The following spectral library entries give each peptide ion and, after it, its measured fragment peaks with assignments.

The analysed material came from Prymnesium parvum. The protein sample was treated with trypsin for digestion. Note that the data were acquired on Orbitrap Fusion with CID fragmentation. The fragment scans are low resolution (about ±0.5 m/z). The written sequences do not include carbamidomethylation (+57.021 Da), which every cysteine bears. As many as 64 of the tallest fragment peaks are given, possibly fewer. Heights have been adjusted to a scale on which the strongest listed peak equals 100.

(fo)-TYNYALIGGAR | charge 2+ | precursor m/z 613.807
	(246.17, 8) [y2]
	(261.17, 7)
	(298.14, 10)
	(303.23, 26) [y3]
	(314.09, 6)
	(342.18, 9) [y4-H2O]
	(360.16, 100) [y4]
	(360.67, 9)
	(362.33, 8)
	(407.04, 8) [b3]
	(410.08, 7)
	(427.24, 6)
	(429.28, 6)
	(443.25, 20)
	(460.23, 9)
	(473.30, 31) [y5]
	(487.21, 9)
	(512.27, 10)
	(531.30, 9)
	(540.33, 7)
	(541.21, 7)
	(546.49, 9)
	(549.19, 9)
	(552.14, 8) [b4-H2O]
	(569.71, 9)
	(570.26, 37) [b4]
	(586.36, 21) [y6]
	(595.26, 8)
	(595.73, 7)
	(602.20, 7)
	(603.36, 9)
	(604.39, 49) [precursor-H2O++]
	(604.84, 37)
	(605.38, 15)
	(607.26, 8)
	(633.36, 12)
	(641.06, 10)
	(641.39, 10) [b5]
	(657.44, 35) [y7]
	(658.28, 7) [y7 13C]
	(686.38, 11)
	(714.41, 7)
	(746.36, 6)
	(754.32, 34) [b6]
	(780.26, 8)
	(780.56, 7)
	(781.36, 8)
	(798.43, 19)
	(799.26, 8)
	(820.56, 13) [y8]
	(830.59, 10)
	(849.57, 6) [b7-H2O]
	(867.45, 74) [b7]
	(885.32, 6)
	(885.65, 7)
	(924.50, 27) [b8]
	(927.52, 8)
	(928.49, 11)
	(929.62, 8)
	(984.37, 10)
	(1000.60, 16)
	(1052.41, 8) [b10]
	(1079.57, 6) [y10-H2O]
	(1080.60, 8) [y10-NH3]
How sure: 90%

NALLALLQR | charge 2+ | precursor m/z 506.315
	(158.07, 6)
	(175.18, 12) [y1]
	(186.09, 18) [b2]
	(196.08, 3)
	(232.19, 9)
	(240.13, 2)
	(241.13, 5)
	(246.16, 8)
	(271.17, 12) [a3]
	(281.25, 3) [b3-H2O]
	(282.09, 3) [b3-NH3]
	(299.26, 90) [b3]
	(300.15, 7)
	(303.23, 51) [y2]
	(304.19, 4)
	(312.21, 18)
	(319.20, 4)
	(397.21, 3)
	(412.23, 66) [b4]
	(413.27, 10) [b4 13C]
	(413.75, 4)
	(416.31, 44) [y3]
	(417.28, 7) [y3 13C]
	(425.27, 40)
	(432.37, 4)
	(466.35, 5) [b5-NH3]
	(468.25, 2)
	(482.22, 7)
	(482.77, 3)
	(483.32, 34) [b5]
	(484.34, 4) [b5 13C]
	(488.72, 2)
	(497.26, 12) [precursor-H2O++]
	(497.85, 37)
	(498.42, 7)
	(529.37, 41) [y4]
	(530.38, 8) [y4 13C]
	(531.31, 6)
	(545.32, 2)
	(579.33, 5) [b6-NH3]
	(581.38, 4)
	(588.34, 50)
	(596.35, 29) [b6]
	(597.36, 7) [b6 13C]
	(600.44, 89) [y5]
	(601.39, 22) [y5 13C]
	(616.43, 4)
	(692.48, 8) [b7-NH3]
	(693.50, 2) [b7-NH3 13C]
	(694.45, 6)
	(696.44, 3) [y6-NH3]
	(701.50, 13)
	(709.48, 25) [b7]
	(710.39, 9) [b7 13C]
	(713.53, 100) [y6]
	(714.49, 31) [y6 13C]
	(767.39, 8)
	(781.53, 9)
	(799.43, 2)
	(817.45, 3)
	(826.58, 39) [y7]
	(827.60, 14) [y7 13C]
	(837.57, 14) [b8]
	(838.51, 10)
How sure: 99%